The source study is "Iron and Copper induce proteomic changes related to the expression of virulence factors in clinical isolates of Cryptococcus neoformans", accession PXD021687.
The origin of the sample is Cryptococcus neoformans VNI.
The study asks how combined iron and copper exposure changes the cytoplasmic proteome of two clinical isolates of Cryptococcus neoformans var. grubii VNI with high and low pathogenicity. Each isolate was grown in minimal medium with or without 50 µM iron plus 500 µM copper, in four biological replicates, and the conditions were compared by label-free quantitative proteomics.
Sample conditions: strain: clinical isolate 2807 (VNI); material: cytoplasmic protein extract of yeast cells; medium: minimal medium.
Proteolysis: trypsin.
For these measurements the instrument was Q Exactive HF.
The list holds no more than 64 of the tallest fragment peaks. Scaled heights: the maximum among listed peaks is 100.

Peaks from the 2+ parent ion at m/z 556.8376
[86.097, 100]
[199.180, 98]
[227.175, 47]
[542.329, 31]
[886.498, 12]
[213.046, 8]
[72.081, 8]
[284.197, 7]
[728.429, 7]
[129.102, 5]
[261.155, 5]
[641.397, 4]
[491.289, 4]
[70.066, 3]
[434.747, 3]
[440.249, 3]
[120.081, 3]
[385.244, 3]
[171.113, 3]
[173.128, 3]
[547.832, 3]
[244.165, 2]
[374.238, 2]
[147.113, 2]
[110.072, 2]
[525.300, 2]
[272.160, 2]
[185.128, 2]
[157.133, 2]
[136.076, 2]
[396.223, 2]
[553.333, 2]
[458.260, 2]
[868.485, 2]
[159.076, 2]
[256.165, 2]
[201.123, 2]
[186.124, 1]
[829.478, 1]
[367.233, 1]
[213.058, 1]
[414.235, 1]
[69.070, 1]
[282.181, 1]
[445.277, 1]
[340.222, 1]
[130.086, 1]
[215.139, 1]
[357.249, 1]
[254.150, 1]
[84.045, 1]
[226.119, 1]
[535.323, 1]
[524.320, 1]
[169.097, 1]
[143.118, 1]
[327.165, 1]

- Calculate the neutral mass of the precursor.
  First m/z − 1.00728, then × 2: 1111.661 Da.

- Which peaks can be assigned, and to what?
  147.113: y1
261.155: y2
374.238: y3
445.277: y4
542.329: y5
641.397: y6
728.429: y7
829.478: y8
886.498: y9
227.175: b2
284.197: b3
385.244: b4
129.102: y1-H2O
130.086: y1-NH3
525.300: y5-NH3
868.485: y9-H2O
434.747: y9-H2O^2+
491.289: y10-H2O^2+
367.233: b4-H2O
553.333: b6-H2O
199.180: a2
357.249: a4
547.832: p-H2O^2+
143.118: int LG-CO
157.133: int AL-CO
159.076: int GT
169.097: int PA
171.113: int LG
185.128: int AL
254.150: int LGT-H2O
272.160: int LGT
282.181: int PAL
396.223: int PALN
70.066: immonium P
72.081: immonium V
86.097: immonium L/I

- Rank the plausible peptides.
  ILGTSVPALNK (99%)

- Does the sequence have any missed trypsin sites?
  No missed sites.

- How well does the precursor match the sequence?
  Since the calculated m/z is 556.8373, the error works out to +0.5 ppm.

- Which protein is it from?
  Phosphoribosylaminoimidazole carboxylase (ADE2, P0C017), residues 538 to 548.